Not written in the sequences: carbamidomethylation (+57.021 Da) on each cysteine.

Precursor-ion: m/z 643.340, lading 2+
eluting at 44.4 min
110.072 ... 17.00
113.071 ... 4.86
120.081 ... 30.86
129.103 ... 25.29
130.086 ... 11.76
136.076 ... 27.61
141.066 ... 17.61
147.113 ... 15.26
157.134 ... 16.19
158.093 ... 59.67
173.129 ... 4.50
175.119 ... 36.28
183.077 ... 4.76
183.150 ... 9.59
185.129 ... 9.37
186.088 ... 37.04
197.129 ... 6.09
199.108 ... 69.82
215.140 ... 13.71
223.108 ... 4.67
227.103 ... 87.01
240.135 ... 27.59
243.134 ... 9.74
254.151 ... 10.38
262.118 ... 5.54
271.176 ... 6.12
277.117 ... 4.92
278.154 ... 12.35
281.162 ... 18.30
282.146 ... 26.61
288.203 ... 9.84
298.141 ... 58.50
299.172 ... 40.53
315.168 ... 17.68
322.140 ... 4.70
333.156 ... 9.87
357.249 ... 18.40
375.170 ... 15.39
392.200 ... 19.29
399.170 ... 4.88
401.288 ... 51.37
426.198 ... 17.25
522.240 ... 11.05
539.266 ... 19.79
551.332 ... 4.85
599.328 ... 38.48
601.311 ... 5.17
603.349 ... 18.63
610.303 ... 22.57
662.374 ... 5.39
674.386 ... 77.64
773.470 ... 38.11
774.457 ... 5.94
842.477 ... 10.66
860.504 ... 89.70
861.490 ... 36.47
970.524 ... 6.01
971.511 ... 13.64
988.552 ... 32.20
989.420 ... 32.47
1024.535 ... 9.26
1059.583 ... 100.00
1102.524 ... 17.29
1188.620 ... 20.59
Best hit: PEAQSVASDILR, 99%
Molecular formula: C54H92N16O20
Calculated monoisotopic mass: 1284.6674 Da
From protein: DnaJ homolog subfamily C member 7 (DNAJC7, Q99615)
Location: 193-204
Organism: Homo sapiens
Observed mass: 1284.665 Da
Marked peaks: y1-NH3+ (158.093) | y1+ (175.119) | a2+ (199.108) | b2+ (227.103) | y2-NH3+ (271.176) | y2+ (288.203) | b3+ (298.141) | QSV internal (315.168) | y3+ (401.288) | b4+ (426.198) | y5+ (603.349) | y6+ (674.386) | y8-H2O+ (842.477) | y9-NH3+ (971.511) | y9+ (988.552) | y10+ (1059.583) | y11+ (1188.620)

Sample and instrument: The analysed material came from Homo sapiens. The experiment used HCD for fragmentation.